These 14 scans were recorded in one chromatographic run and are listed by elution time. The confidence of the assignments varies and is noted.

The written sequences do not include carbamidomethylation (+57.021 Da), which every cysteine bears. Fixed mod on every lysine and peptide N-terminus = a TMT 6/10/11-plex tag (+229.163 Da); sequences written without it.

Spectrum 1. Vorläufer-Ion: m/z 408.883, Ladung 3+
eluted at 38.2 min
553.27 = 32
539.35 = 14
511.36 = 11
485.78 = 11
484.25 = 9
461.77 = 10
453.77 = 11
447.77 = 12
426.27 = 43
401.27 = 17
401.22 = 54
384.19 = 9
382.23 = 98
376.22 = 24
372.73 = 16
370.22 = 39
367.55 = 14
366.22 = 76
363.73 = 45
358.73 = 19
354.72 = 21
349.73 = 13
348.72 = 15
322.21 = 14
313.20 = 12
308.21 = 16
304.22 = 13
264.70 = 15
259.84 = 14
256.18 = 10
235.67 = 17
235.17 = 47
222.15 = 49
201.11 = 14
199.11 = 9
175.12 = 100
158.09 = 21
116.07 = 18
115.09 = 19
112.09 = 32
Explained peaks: 175.12 = y1; 401.22 = y3; 222.15 = b2++; 363.73 = b5-H3PO4++; 426.27 = b2-NH3; 112.09 = R-NH3 immonium; 376.22 = prec-H3PO4+++; 158.09 = y1-NH3; 539.35 = b3-NH3; 201.11 = y3++; 322.21 = b4++; 313.20 = b4-H2O++; 484.25 = y4-H3PO4; 384.19 = y3-NH3
Best hit: GRIST[+79.9663]PER (95%)

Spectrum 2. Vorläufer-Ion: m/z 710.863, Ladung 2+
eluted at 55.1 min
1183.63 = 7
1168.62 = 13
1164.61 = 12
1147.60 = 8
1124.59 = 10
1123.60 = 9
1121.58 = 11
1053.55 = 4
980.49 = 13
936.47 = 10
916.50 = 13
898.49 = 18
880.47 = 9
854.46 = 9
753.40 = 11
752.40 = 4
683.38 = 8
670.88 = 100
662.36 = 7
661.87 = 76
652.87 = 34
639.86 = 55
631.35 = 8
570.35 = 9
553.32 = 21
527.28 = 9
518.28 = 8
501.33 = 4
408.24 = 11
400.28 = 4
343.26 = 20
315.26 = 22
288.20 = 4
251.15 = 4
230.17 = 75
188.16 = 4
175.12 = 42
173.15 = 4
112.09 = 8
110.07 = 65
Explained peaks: 661.87 = prec-H3PO4++; 230.17 = tag ion; 110.07 = H immonium; 175.12 = y1; 315.26 = a1; 553.32 = y5; 343.26 = b1; 898.49 = b8-H3PO4; 980.49 = y10-H3PO4; 753.40 = y7; 408.24 = y3-NH3; 570.35 = b4-H3PO4; 112.09 = R-NH3 immonium; 518.28 = b9-H3PO4++; 400.28 = b2; 288.20 = y2; 251.15 = int. HL; 501.33 = b3
Best hit: LGTS[+79.9663]AEGAHLR (95%)

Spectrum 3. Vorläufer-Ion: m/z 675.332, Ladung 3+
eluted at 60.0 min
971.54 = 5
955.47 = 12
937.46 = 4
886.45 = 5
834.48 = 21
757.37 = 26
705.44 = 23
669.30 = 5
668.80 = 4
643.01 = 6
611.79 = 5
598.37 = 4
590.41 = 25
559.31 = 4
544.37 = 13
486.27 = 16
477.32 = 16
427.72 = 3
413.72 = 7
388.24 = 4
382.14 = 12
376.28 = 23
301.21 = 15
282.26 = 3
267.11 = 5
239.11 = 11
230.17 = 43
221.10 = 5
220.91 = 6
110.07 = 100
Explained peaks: 110.07 = H immonium; 230.17 = tag ion; 757.37 = b6-H3PO4; 590.41 = y3; 376.28 = y1; 705.44 = y4; 834.48 = y5; 477.32 = y2; 486.27 = y6++; 301.21 = b1; 955.47 = b8-H3PO4; 382.14 = int. HED; 239.11 = int. TH; 971.54 = y6; 267.11 = int. HE; 669.30 = b11-H3PO4++ iso1; 221.10 = int. TH-H2O; 388.24 = b2; 559.31 = b4; 668.80 = b11-H3PO4++
Best hit: ASNGDT[+79.9663]PTHEDLTK (98%)

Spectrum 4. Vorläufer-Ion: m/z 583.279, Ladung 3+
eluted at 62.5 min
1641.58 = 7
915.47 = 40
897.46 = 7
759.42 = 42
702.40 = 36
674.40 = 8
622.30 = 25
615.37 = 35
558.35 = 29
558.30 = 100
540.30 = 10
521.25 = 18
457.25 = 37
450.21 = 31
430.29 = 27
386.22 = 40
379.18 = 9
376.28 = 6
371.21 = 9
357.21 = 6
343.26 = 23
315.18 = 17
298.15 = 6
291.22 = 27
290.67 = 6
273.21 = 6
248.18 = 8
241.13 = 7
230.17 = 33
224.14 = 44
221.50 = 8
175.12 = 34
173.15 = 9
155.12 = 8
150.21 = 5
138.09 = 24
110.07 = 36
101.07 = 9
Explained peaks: 558.30 = y6-CH4SO; 759.42 = b6; 386.22 = y4-CH4SO; 915.47 = b8-H3PO4; 457.25 = y5-CH4SO; 702.40 = b5; 615.37 = b4; 175.12 = y1; 230.17 = tag ion; 450.21 = y4; 558.35 = b3; 430.29 = b2; 622.30 = y6; 343.26 = b1; 521.25 = y5; 315.18 = y3-CH4SO; 379.18 = y3; 101.07 = Q immonium; 674.40 = a5; 357.21 = int. ITAA
Best hit: LSQGSGSS[+79.9663]ITAAGM[+15.9949]R (75%); LSQGSGS[+79.9663]SITAAGM[+15.9949]R (20%)
The fragments leave the site open.

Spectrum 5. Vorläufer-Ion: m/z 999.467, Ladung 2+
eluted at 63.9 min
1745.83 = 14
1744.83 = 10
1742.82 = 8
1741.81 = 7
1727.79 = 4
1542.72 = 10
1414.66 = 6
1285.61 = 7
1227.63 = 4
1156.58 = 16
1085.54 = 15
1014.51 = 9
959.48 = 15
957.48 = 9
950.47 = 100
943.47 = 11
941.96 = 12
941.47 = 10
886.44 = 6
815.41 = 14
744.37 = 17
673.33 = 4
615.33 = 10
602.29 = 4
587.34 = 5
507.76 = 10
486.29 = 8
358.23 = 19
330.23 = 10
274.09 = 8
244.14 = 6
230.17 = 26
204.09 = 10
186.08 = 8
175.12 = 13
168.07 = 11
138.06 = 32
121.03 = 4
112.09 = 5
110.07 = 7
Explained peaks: 950.47 = prec-H3PO4++; 230.17 = tag ion; 358.23 = b1; 744.37 = b4; 1156.58 = b9; 1085.54 = b8; 815.41 = b5; 175.12 = y1; 943.47 = b6; 615.33 = b3; 330.23 = a1; 1542.72 = y16-H3PO4; 1014.51 = b7; 957.48 = y11-H3PO4; 486.29 = b2; 1285.61 = y14-H3PO4; 886.44 = y10-H3PO4; 244.14 = y2-H3PO4; 1414.66 = y15-H3PO4; 587.34 = a3; 112.09 = R-NH3 immonium; 1227.63 = b10; 673.33 = y7-H3PO4; 602.29 = y6-H3PO4
Best hit: QQEEAQAAAAAASAES[+79.9663]R (95%); QQEEAQAAAAAAS[+79.9663]AESR (5%)
The fragments leave the site open.

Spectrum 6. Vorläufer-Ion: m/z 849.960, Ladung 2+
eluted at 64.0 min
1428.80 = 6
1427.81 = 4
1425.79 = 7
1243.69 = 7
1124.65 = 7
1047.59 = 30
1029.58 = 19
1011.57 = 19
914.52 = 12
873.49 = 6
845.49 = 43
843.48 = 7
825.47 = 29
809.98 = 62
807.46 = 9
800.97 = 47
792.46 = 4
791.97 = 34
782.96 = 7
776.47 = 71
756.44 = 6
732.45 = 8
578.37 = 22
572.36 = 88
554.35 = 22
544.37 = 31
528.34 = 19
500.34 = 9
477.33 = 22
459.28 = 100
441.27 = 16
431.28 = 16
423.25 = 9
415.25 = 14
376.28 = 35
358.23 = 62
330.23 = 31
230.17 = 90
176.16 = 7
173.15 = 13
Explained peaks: 459.28 = b2; 230.17 = tag ion; 572.36 = b3; 776.47 = y5; 358.23 = b1; 800.97 = prec-H3PO4++; 845.49 = y6-H3PO4; 376.28 = y1; 544.37 = a3; 330.23 = a1; 825.47 = b6-H3PO4; 554.35 = b3-H2O; 477.33 = y2; 578.37 = y3; 1029.58 = y8-H3PO4; 431.28 = a2; 441.27 = b2-H2O; 423.25 = y6-H3PO4++; 756.44 = b5
Best hit: QTLPSS[+79.9663]PTTTK (95%)

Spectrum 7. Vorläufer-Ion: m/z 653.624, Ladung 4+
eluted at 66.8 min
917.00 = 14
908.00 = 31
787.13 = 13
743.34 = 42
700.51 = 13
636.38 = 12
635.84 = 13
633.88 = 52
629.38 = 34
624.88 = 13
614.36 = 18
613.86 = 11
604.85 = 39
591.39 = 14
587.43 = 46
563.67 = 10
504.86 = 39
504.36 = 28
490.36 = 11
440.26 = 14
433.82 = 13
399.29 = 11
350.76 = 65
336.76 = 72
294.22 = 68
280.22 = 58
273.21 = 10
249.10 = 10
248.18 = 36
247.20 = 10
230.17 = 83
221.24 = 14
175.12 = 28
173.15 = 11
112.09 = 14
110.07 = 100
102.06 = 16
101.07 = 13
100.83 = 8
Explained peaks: 110.07 = H immonium; 230.17 = tag ion; 294.22 = b1++; 350.76 = b2++; 587.43 = b1; 743.34 = y7; 175.12 = y1; 504.36 = b5++; 102.06 = E immonium; 112.09 = R-NH3 immonium; 635.84 = y10-H3PO4++; 700.51 = b2; 399.29 = b3++
Best hit: KIPPLVHSKT[+79.9663]PEGNNGR (70%); KIPPLVHS[+79.9663]KTPEGNNGR (20%)
The fragments leave the site open.

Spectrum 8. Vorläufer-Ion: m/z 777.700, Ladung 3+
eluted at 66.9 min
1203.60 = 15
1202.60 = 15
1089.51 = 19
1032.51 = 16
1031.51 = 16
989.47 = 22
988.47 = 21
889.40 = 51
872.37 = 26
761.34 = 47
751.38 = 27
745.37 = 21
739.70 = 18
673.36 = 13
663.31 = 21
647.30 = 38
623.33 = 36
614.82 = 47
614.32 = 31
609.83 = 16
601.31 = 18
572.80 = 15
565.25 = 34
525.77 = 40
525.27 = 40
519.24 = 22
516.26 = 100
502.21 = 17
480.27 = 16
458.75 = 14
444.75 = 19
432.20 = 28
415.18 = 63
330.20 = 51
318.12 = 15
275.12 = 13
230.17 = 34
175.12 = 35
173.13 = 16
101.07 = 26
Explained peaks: 516.26 = b7-H3PO4++; 415.18 = y3-NH3; 889.40 = y8; 330.20 = b4-H3PO4++; 761.34 = y7; 647.30 = y6; 623.33 = b9-H3PO4++; 175.12 = y1; 565.25 = b7++; 230.17 = tag ion; 432.20 = y3; 101.07 = Q immonium; 872.37 = y8-NH3; 519.24 = y4; 989.47 = y9 iso1; 988.47 = y9; 663.31 = b9-H2O++; 1089.51 = y10; 502.21 = y4-NH3; 1032.51 = b7-H3PO4 iso1; 1031.51 = b7-H3PO4; 1203.60 = y11 iso1; 1202.60 = y11; 572.80 = b8-H3PO4++; 318.12 = y2-NH3; 458.75 = b6-H3PO4++
Best hit: FRGS[+79.9663]QEDLTVQNGASPCR (99%)

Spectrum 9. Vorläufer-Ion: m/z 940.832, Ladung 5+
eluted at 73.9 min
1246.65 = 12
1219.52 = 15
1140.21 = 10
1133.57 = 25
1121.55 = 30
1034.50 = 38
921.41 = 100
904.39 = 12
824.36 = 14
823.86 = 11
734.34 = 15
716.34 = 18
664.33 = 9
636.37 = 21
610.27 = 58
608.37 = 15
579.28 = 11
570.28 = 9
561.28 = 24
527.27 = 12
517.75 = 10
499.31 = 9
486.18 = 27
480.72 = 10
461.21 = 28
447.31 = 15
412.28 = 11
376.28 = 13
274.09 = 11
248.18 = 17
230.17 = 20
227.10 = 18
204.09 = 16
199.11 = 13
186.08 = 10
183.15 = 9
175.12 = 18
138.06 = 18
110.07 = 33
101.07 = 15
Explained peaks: 921.41 = y7; 610.27 = b9++; 1034.50 = y8; 110.07 = H immonium; 1121.55 = b9-H3PO4; 461.21 = y7++; 486.18 = int. PESGD; 1133.57 = y9; 561.28 = b9-H3PO4++; 636.37 = b4-H3PO4; 230.17 = tag ion; 227.10 = int. PE; 716.34 = b4-H2O; 175.12 = y1; 1219.52 = b9; 101.07 = Q immonium; 734.34 = b4; 824.36 = y6; 199.11 = int. PT; 1246.65 = y10; 904.39 = y7-NH3; 527.27 = y4; 412.28 = b2-H3PO4; 579.28 = b3-H2O; 480.72 = b6++; 517.75 = y8++; 499.31 = b3-H3PO4; 664.33 = y5
Best hit: S[+79.9663]ISHPESGDPPTM[+15.9949]AEGEGYRNPTEVQM[+15.9949]SQLVLPCHTNHR (90%)

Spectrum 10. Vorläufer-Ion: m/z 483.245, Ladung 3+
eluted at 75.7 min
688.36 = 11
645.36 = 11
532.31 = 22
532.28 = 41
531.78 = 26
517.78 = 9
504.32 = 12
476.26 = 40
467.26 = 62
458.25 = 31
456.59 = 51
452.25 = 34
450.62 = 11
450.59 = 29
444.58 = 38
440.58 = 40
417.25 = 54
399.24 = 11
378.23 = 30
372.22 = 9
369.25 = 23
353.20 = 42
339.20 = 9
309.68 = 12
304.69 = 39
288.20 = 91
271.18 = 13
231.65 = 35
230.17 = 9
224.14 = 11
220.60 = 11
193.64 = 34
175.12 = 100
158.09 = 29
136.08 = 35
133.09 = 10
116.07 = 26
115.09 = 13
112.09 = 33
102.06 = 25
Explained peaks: 175.12 = y1; 288.20 = y2; 467.26 = b6-H3PO4++; 417.25 = y3; 353.20 = b4-H3PO4++; 532.28 = y4; 136.08 = Y immonium; 193.64 = b1++; 112.09 = R-NH3 immonium; 450.59 = prec-H3PO4+++; 158.09 = y1-NH3; 531.78 = b7-H3PO4++; 102.06 = E immonium; 532.31 = b2-NH3; 271.18 = y2-NH3; 309.68 = b3-H3PO4++; 399.24 = y3-H2O; 645.36 = y5; 230.17 = tag ion
Best hit: RYS[+79.9663]SLDELR (70%); RYSS[+79.9663]LDELR (30%)
The fragments leave the site open.

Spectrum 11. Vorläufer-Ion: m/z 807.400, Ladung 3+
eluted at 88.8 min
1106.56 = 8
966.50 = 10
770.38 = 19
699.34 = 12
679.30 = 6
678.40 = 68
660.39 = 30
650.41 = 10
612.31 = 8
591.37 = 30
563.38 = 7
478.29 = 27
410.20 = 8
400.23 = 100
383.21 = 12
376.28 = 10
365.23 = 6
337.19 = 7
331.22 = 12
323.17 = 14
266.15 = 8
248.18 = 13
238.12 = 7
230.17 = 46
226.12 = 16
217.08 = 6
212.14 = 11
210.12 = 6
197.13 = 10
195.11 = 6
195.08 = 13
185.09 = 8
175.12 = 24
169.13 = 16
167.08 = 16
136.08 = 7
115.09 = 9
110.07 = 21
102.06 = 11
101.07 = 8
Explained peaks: 400.23 = y3; 678.40 = b4; 230.17 = tag ion; 660.39 = b4-H2O; 591.37 = b3; 478.29 = b2; 175.12 = y1; 770.38 = y7; 167.08 = int. SP-H2O; 226.12 = int. PQ; 169.13 = int. PV-CO; 323.17 = int. PPQ; 383.21 = y3-NH3; 699.34 = y6; 331.22 = b1; 102.06 = E immonium; 650.41 = a4; 966.50 = y9; 197.13 = int. PV; 101.07 = Q immonium; 185.09 = int. SP; 612.31 = y5; 410.20 = int. SPPQ; 1106.56 = y11-H3PO4; 563.38 = a3; 195.11 = int. PP; 217.08 = int. SE
Best hit: TFLSPPQSEAS[+79.9663]PVASPDPQR (95%)

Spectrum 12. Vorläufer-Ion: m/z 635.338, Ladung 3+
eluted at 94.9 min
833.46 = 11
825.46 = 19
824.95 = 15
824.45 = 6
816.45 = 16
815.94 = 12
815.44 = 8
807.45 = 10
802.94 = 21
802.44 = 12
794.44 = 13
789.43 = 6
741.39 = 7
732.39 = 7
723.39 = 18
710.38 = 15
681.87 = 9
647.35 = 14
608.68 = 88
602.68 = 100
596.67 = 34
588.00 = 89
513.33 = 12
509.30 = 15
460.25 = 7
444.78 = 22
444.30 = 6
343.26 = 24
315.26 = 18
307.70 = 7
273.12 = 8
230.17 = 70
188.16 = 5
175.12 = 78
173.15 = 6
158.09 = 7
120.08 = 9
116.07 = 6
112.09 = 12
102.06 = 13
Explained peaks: 602.68 = prec-H3PO4+++; 175.12 = y1; 230.17 = tag ion; 343.26 = b1; 444.78 = y6++; 315.26 = a1; 816.45 = b11-H3PO4++; 509.30 = y7++; 647.35 = y9++; 102.06 = E immonium; 112.09 = R-NH3 immonium; 513.33 = b3-H3PO4; 120.08 = F immonium; 681.87 = y10-H3PO4++; 273.12 = y2-NH3; 732.39 = y11-H3PO4++; 158.09 = y1-NH3; 460.25 = y4; 444.30 = b2; 789.43 = b5-H3PO4
Best hit: ITS[+79.9663]FEEAKGLDR (99%)

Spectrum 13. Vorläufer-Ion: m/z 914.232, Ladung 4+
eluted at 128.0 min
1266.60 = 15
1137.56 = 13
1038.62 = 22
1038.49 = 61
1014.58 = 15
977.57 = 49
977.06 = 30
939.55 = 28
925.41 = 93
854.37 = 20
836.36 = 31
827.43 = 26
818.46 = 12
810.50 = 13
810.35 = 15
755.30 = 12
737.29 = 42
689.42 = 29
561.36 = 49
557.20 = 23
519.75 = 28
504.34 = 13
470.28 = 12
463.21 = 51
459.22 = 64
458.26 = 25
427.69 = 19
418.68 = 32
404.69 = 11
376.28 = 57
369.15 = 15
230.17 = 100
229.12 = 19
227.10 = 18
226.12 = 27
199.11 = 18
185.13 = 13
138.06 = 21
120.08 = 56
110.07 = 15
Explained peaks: 230.17 = tag ion; 925.41 = b6; 459.22 = b2-H3PO4; 1038.49 = b7; 376.28 = y1; 120.08 = F immonium; 561.36 = y3; 977.57 = y13++ iso1; 737.29 = b4-H2O; 836.36 = b5-H2O; 977.06 = y13++; 689.42 = y4; 939.55 = int. PQLKNE; 226.12 = int. PQ; 827.43 = b6-H3PO4; 458.26 = y6++; 557.20 = b2; 854.37 = b5; 229.12 = int. VE; 199.11 = int. PT; 227.10 = int. PE; 1266.60 = b9; 1014.58 = y7; 810.50 = int. PQLKN; 504.34 = y2; 1137.56 = b8; 185.13 = int. AL; 818.46 = y5; 755.30 = b4
Best hit: CS[+79.9663]PTVALVEFSSNPQLKNEVPEQGQK (99%)

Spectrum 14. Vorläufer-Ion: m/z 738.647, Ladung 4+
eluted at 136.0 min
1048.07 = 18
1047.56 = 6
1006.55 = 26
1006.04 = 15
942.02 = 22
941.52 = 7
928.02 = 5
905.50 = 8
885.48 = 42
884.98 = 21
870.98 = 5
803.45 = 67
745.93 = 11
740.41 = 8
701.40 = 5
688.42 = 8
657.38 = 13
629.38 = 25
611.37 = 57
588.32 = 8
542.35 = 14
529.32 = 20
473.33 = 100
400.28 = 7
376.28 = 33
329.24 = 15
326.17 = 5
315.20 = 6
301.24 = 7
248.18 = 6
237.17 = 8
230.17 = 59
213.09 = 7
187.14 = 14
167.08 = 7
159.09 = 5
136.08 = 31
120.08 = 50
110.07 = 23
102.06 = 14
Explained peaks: 473.33 = y2; 803.45 = b10++; 230.17 = tag ion; 120.08 = F immonium; 885.48 = b11++ iso1; 376.28 = y1; 136.08 = Y immonium; 1006.55 = b13++ iso1; 629.38 = y4-H3PO4; 884.98 = b11++; 529.32 = b3; 1048.07 = b14-NH3++; 329.24 = b1; 1006.04 = b13++; 102.06 = E immonium; 542.35 = y3-H3PO4; 657.38 = b4; 745.93 = b9++; 905.50 = b6; 237.17 = y2++; 688.42 = b8++; 740.41 = b5-H2O; 588.32 = int. KDD; 400.28 = b2; 941.52 = b12++; 301.24 = a1; 1047.56 = b14-H2O++; 315.20 = y4-H3PO4++; 701.40 = int. IKDD
Best hit: VAEQTFIKDDYLETLSS[+79.9663]PK (98%)

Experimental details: The analysed material came from Mus musculus. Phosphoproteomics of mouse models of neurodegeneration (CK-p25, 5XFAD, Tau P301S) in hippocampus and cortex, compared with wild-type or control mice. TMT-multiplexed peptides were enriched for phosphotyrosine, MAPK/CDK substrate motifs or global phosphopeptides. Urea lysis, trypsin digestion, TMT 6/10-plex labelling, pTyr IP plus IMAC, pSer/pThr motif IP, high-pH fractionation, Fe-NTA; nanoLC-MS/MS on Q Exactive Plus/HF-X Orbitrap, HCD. Sample conditions: method: TMT labelled, phosphopeptide enrichment, LC-MS/MS. Proteins were proteolysed with trypsin. Fragmentation = HCD.